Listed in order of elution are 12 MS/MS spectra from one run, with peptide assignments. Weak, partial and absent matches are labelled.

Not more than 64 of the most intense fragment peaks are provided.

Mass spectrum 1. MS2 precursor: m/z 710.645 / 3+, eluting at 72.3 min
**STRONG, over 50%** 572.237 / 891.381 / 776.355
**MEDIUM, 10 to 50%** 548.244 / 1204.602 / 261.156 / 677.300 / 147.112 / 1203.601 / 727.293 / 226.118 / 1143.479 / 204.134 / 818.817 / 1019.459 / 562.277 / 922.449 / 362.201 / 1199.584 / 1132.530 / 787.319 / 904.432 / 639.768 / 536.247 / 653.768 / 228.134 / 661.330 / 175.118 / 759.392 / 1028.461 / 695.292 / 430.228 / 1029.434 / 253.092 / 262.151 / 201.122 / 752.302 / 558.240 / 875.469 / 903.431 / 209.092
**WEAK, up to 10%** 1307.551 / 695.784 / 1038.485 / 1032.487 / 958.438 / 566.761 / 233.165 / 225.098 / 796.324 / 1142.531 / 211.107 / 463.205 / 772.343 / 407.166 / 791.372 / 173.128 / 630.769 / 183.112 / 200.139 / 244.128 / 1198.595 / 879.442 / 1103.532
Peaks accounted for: 147.112: y1 +K; 261.156: y2 +N; 362.201: y3 +T; 677.300: y11++; 548.244: b4; 661.330: b5 +I; 776.355: b6 +D; 891.381: b7 +D; 1143.479: b9 +HD; 572.237: b9++; 653.768: b10++ +Y; 727.293: b11++ +M[+15.9949]; 244.128: y2-NH3; 818.817: b13-H2O++; 173.128: SL-CO internal; 183.112: SL-H2O internal; 201.122: SL internal; 225.098: DH-CO internal; 253.092: DH internal
Interpretation: ERFDIDDHDYM[+15.9949]NSLTNK picked at isotope +1
Match probability: 0.95
Alternatives: none
Calculated mass: 2127.9167 Da; Bonds covered: 10 of 16; Taxon: Mytilus edulis

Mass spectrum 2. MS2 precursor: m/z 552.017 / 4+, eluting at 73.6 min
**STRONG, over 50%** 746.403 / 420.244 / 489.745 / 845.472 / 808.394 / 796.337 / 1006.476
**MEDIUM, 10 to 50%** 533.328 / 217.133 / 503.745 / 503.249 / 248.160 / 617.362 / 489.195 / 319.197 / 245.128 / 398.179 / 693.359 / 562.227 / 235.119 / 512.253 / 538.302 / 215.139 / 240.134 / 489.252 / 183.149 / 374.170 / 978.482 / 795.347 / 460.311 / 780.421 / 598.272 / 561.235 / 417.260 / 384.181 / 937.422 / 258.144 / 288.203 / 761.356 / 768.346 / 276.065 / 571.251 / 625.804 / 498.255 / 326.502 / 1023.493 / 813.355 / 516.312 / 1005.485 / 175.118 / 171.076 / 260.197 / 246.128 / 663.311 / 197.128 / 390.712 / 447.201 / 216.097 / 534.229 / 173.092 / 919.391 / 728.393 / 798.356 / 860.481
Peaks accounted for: 248.160: y2 +TK; 319.197: y3 +A; 420.244: y4 +T; 533.328: y5 +L; 693.359: y6 +C[+57.0215]; 937.422: y8 +ED; 216.097: b2 +QS; 813.355: b7; 1023.493: b9 +PI; 512.253: b9++; 561.235: b5-H2O; 562.227: b5-NH3; 795.347: b7-H2O; 796.337: b7-NH3; 398.179: b7-H2O++; 447.201: b8-NH3++; 1005.485: b9-H2O; 1006.476: b9-NH3; 503.249: b9-H2O++; 625.804: b11-NH3++; 173.092: TA internal; 197.128: LT-H2O internal; 215.139: LT internal; 217.133: PF-CO internal; 235.119: HP internal; 245.128: PF internal; 276.065: DC[+57.0215] internal; 374.170: PFE internal; 489.195: PFED internal; 598.272: PEHPH internal
Interpretation: QSPEHPHPIPFEDC[+57.0215]LTATK picked at isotope +1
Match probability: 0.99
Alternatives: none
Calculated mass: 2203.0368 Da; Bonds covered: 9 of 18; Taxon: Mytilus edulis

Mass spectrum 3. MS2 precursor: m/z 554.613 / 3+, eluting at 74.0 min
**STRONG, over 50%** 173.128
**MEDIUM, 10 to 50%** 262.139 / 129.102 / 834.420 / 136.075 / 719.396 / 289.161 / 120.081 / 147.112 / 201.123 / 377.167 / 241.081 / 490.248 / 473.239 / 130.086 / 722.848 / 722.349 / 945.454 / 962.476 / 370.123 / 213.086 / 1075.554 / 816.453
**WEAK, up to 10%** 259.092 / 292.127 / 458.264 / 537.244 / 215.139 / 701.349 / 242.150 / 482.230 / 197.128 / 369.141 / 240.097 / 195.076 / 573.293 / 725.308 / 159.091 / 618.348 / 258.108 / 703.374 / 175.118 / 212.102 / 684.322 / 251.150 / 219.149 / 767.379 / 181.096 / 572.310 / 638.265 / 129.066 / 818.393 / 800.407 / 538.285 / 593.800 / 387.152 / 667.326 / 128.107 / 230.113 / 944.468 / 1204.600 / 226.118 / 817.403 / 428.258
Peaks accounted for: 147.112: y1 +K; 262.139: y2 +D; 377.167: y3 +D; 490.248: y4 +I; 618.348: y5 +K; 719.396: y6 +T; 834.420: y7 +N[+0.9840]; 962.476: y8 +Q; 1075.554: y9 +L; 538.285: y9++; 1204.600: y10 +E; 667.326: y11++ +E; 201.123: b2 +SL; 129.102: y1-H2O; 130.086: y1-NH3; 944.468: y8-H2O; 945.454: y8-NH3; 593.800: y10-H2O++; 722.349: y12-H2O++; 722.848: y12-NH3++; 173.128: a2; 230.113: QE-CO internal; 240.097: QE-H2O internal; 241.081: EE-H2O internal; 242.150: LQ internal; 258.108: QE internal; 259.092: EE internal; 369.141: QEE-H2O internal; 387.152: QEE internal
Interpretation: SLQEELQN[+0.9840]TKIDDK
Match probability: 0.99
Alternatives: none
Calculated mass: 1660.8156 Da; Bonds covered: 12 of 13; Taxon: Mytilus edulis

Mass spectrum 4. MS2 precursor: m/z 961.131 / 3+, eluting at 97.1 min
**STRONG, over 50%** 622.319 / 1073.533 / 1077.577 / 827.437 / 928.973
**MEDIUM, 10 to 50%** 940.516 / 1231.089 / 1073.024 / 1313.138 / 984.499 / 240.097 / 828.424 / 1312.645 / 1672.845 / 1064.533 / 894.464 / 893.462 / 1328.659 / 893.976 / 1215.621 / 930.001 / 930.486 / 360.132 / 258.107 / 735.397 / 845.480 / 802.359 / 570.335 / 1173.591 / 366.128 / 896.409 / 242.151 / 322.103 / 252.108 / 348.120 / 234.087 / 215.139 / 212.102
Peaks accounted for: 570.335: y5; 827.437: y7 +QE; 940.516: y8 +L; 1077.577: y9 +H; 1328.659: y11 +NH; 1672.845: y15; 893.462: y16++ +L; 928.973: y17++ +A; 1073.024: y19++ +C[+57.0215]Q; 258.107: b2 +EQ; 828.424: y15-NH3++; 984.499: y18-NH3++; 1064.533: y19-NH3++; 240.097: b2-H2O; 212.102: NP internal; 215.139: LT internal; 242.151: LQ internal; 252.108: NH internal; 348.120: YDS-H2O internal; 360.132: C[+57.0215]QA internal; 366.128: YDS internal; 1073.533: y19++ isotope
Interpretation: EQYDSLC[+57.0215]QALTSGVNHHLQENPAIR picked at isotope +1
Match probability: 0.65
Alternatives: EQYDSLC[+57.0215]Q[+0.9840]ALTSGVNHHLQENPAIR - 0.20
A deamidated peptide is hard to tell from a heavier isotope of the unmodified one.
Taxon: Mytilus edulis

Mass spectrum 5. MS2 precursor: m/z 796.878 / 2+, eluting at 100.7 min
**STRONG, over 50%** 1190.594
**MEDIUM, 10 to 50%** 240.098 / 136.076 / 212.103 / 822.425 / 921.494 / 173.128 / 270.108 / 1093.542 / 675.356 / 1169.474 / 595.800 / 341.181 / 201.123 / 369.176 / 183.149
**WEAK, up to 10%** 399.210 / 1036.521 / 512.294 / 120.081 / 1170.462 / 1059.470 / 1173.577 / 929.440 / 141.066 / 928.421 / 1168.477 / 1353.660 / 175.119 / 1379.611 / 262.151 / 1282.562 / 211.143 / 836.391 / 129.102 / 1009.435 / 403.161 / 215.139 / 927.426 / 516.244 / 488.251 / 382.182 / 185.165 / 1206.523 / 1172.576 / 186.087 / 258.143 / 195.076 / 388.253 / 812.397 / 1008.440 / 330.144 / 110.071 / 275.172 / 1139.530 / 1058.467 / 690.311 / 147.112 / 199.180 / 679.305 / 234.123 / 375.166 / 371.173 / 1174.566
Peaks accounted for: 147.112: y1 +K; 275.172: y2 +Q; 388.253: y3 +I; 812.397: y6 +TC[+57.0215]Y; 927.426: y7 +D; 1058.467: y8 +M; 201.123: b2 +SL; 129.102: y1-H2O; 258.143: y2-NH3; 369.176: b4-NH3; 516.244: b5-NH3; 173.128: a2; 120.081: Imm-F; 136.076: Imm-Y; 1059.470: y8 isotope
Interpretation: SLANFMDTC[+57.0215]YIQK picked at isotope +2
Match probability: 0.85
Alternatives: none
Calculated mass: 1589.7218 Da; Bonds covered: 7 of 12

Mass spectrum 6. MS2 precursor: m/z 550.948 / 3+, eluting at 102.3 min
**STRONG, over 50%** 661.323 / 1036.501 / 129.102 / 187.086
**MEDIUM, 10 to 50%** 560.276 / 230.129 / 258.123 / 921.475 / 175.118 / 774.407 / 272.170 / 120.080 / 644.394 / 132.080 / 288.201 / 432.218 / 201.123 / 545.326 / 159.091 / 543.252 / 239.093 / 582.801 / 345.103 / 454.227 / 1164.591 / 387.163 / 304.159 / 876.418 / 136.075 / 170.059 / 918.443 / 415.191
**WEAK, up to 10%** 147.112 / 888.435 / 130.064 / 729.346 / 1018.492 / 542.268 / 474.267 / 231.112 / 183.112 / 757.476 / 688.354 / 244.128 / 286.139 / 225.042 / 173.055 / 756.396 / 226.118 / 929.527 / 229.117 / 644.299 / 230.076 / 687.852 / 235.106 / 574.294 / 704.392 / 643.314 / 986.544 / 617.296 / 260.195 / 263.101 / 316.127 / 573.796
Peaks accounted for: 175.118: y1 +R; 304.159: y2 +E; 432.218: y3 +Q; 560.276: y4 +Q; 661.323: y5 +T; 774.407: y6 +L; 921.475: y7 +F; 1036.501: y8 +D; 1164.591: y9 +K; 582.801: y9++; 258.123: b2 +AW; 387.163: b3 +E; 876.418: b7; 415.191: y3-NH3; 542.268: y4-H2O; 543.252: y4-NH3; 643.314: y5-H2O; 644.299: y5-NH3; 756.396: y6-H2O; 1018.492: y8-H2O; 573.796: y9-H2O++; 574.294: y9-NH3++; 687.852: y11-H2O++; 230.129: a2; 201.123: EV-CO internal; 229.117: EV internal; 235.106: DF-CO internal; 244.128: KD internal; 263.101: DF internal; 316.127: WE internal; 120.080: Imm-F; 159.091: Imm-W; 688.354: y11-H2O++ isotope
Interpretation: AWEVKDFLTQQER picked at isotope +1
Match probability: 0.99
Alternatives: none
Calculated mass: 1648.8209 Da; Bonds covered: 11 of 12

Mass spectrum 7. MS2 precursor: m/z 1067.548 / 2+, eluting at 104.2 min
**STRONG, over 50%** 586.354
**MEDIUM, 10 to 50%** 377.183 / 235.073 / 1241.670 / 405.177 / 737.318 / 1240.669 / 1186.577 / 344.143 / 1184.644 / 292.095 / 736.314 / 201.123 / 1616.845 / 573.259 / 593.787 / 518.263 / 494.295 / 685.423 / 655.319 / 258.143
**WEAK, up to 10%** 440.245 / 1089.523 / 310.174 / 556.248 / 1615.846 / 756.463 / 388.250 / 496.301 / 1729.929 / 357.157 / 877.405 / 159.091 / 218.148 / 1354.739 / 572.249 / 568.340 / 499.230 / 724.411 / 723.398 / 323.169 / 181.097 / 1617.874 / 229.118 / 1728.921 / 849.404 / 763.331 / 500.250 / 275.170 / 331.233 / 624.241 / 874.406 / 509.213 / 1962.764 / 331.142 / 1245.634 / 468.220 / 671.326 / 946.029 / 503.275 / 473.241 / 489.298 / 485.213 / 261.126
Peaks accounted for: 275.170: y2 +QK; 388.250: y3 +L; 489.298: y4 +T; 586.354: y5 +P; 685.423: y6 +V; 756.463: y7 +A; 1240.669: y12; 235.073: b2 +M[+15.9949]S; 292.095: b3 +G; 405.177: b4 +I; 518.263: b5 +I; 258.143: y2-NH3; 568.340: y5-H2O; 500.250: b5-H2O; 874.406: b8-H2O; 377.183: a4; 331.142: AC[+57.0215]V internal; 440.245: PTLQ internal; 499.230: PAC[+57.0215]VA internal; 1241.670: y12 isotope
Interpretation: M[+15.9949]SGIIC[+57.0215]TIGPAC[+57.0215]VAVPTLQK picked at isotope +2
Match probability: 0.99
Alternatives: none
Calculated mass: 2131.0840 Da; Bonds covered: 11 of 19; Taxon: Mytilus edulis

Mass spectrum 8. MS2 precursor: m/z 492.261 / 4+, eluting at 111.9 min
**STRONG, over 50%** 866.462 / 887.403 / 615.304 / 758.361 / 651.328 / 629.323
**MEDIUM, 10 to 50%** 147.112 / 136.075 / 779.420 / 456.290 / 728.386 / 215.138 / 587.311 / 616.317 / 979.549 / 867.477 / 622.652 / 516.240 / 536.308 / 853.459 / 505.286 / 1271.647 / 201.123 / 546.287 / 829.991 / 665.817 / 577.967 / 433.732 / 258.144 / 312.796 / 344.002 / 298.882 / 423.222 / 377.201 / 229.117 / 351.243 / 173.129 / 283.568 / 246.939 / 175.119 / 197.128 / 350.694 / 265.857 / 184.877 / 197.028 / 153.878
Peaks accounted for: 147.112: y1 +K; 423.222: y3 +FE; 536.308: y4 +L; 651.328: y5 +D; 779.420: y6 +K; 866.462: y7 +S; 433.732: y7++; 979.549: y8 +L; 622.652: y15+++; 201.123: b2 +VT; 615.304: b5 +REE; 728.386: b6 +L; 258.144: y2-H2O; 546.287: y9-NH3++; 173.129: a2; 587.311: a5; 229.117: DL internal; 516.240: TREE internal
Interpretation: VTREELEELSKDLFEK picked at isotope +1
Match probability: 0.99
Alternatives: none
Calculated mass: 1964.0102 Da; Bonds covered: 11 of 15; Taxon: Mytilus edulis

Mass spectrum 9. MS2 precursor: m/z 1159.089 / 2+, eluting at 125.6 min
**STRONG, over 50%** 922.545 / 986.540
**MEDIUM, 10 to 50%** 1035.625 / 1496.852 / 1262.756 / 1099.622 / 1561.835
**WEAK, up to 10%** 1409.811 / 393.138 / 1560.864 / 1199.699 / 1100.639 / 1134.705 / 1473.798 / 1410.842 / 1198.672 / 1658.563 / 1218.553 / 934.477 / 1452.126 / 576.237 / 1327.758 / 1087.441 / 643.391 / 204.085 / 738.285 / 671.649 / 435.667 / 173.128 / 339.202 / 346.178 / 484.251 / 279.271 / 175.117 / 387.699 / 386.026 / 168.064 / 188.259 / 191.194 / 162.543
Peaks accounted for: 175.117: y1 +R; 643.391: y6; 986.540: y9 +PVM[+15.9949]; 1099.622: y10 +I; 1198.672: y11 +V; 1473.798: y13 +FQ; 1560.864: y14 +S; 922.545: y9-CH4SO; 1035.625: y10-CH4SO; 1262.756: y12-CH4SO; 1409.811: y13-CH4SO; 1496.852: y14-CH4SO; 346.178: b3-H2O; 576.237: b5-NH3; 173.128: a2; 393.138: YDN internal
Interpretation: SLYDNYSFQVIPVM[+15.9949]GQVLAR picked at isotope +1
Match probability: 0.85
Alternatives: none
Calculated mass: 2315.1620 Da; Bonds covered: 7 of 19

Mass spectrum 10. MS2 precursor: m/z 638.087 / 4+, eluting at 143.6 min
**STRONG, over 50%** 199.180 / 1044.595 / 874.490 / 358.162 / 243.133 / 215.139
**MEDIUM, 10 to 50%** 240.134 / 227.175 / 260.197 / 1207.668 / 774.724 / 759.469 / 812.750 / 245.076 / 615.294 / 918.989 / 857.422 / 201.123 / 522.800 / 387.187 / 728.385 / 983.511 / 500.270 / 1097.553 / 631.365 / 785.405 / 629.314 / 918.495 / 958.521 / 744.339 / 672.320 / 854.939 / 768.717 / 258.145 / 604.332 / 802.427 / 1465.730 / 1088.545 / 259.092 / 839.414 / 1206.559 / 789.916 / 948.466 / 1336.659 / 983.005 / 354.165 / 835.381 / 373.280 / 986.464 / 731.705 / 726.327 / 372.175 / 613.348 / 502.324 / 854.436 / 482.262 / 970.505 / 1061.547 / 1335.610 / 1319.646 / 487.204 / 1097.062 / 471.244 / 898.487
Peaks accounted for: 260.197: y2 +LK; 373.280: y3 +I; 502.324: y4 +E; 631.365: y5 +E; 759.469: y6 +K; 874.490: y7 +D; 1044.595: y9 +GL; 522.800: y9++; 1207.668: y10 +Y; 604.332: y10++; 1465.730: y12 +EE; 789.916: y13++ +I; 854.436: y14++ +E; 918.495: y15++ +K; 983.005: y16++ +E; 1097.062: y18++ +DI; 731.705: y18+++; 774.724: y19+++ +E; 227.175: b2 +IL; 471.244: b4 +ED; 970.505: b8; 1088.545: b18++; 613.348: y5-H2O; 199.180: a2; 215.139: LE-CO internal; 240.134: EK-H2O internal; 243.133: LE internal; 245.076: ED internal; 258.145: EK internal; 259.092: EE internal; 354.165: EIE-H2O internal; 358.162: LED internal; 372.175: EIE internal; 387.187: EKE internal; 487.204: EDIE internal; 500.270: IEKE internal; 854.939: y14++ isotope; 918.989: y15++ isotope; 983.511: y16++ isotope
Interpretation: ILEDIEKEIEEYGLDKEEILK picked at isotope +1
Match probability: 0.99
Alternatives: none
Calculated mass: 2547.3207 Da; Bonds covered: 16 of 20; Taxon: Mytilus edulis

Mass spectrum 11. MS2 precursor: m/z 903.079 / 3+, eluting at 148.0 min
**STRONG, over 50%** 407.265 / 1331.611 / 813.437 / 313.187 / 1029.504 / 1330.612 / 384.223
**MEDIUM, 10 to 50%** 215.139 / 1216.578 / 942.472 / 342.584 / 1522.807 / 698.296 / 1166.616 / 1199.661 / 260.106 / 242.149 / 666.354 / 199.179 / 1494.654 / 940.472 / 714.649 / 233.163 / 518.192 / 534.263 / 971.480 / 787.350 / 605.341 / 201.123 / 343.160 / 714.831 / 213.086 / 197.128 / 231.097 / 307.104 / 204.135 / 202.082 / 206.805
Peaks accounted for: 407.265: y3 +FLK; 204.135: y3++; 666.354: y5 +C[+57.0215]V; 813.437: y6 +F; 942.472: y7 +E; 1029.504: y8 +S; 1330.612: y10 +DW; 313.187: b3 +ALQ; 384.223: b4 +A; 1331.611: y10 isotope
Interpretation: ALQALDM[+15.9949]DSDNSVDWSEFC[+57.0215]VFLK picked at isotope +1
Match probability: 0.85
Alternatives: none
Calculated mass: 2705.1989 Da; Bonds covered: 8 of 22

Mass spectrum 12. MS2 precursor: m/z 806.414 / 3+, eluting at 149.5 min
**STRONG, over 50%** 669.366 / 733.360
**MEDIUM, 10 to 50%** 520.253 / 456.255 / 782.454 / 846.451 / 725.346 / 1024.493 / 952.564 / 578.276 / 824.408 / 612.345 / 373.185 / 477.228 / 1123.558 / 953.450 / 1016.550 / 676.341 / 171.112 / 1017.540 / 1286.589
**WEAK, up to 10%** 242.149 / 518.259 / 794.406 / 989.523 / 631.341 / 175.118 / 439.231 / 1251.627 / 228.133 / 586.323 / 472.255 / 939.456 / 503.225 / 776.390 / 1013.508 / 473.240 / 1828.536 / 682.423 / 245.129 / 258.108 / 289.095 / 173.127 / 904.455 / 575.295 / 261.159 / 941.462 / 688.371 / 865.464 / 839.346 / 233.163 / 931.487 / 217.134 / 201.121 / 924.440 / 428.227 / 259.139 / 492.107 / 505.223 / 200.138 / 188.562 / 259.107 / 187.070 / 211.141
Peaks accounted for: 175.118: y1 +R; 520.253: y4 +PM[+15.9949]T; 676.341: y6 +GV; 733.360: y7 +G; 846.451: y8 +I; 1016.550: y10 +GL; 171.112: b2 +LG; 518.259: b5 +EAF; 631.341: b6 +L; 794.406: b7 +Y; 941.462: b8 +F; 1286.589: b11 +C[+57.0215]QG; 259.139: y2-NH3; 456.255: y4-CH4SO; 503.225: y4-NH3; 612.345: y6-CH4SO; 669.366: y7-CH4SO; 776.390: b7-H2O; 228.133: GLG internal; 258.108: GEA internal
Interpretation: LGEAFLYFC[+57.0215]QGLGLIGGVPM[+15.9949]TR picked at isotope +2
Match probability: 0.95
Alternatives: none
Calculated mass: 2414.2127 Da; Bonds covered: 12 of 21; Taxon: Mytilus edulis

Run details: The biological source of the sample is Mytilus edulis. The sample: material: digestive gland mitochondria; extract: phosphoprotein enrichment; treatment: hypoxia-reoxygenation (10 min anoxia, 15 min reoxygenation). The enzyme used for digestion was trypsin. Instrument = Q Exactive.